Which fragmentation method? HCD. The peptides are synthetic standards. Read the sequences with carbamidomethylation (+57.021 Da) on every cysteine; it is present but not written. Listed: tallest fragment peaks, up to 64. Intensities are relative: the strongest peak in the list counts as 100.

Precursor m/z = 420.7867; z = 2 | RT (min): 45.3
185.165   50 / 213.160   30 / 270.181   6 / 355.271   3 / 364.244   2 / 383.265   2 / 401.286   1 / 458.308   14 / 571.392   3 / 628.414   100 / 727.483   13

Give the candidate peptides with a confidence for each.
{"IVGLGLLR": "firm"}

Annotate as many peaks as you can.
y6 628.414
a2 185.165
b2 213.160
y4 458.308
y7 727.483
b3 270.181
a4 355.271
y5 571.392
y7++ 364.244
b4 383.265
y3 401.286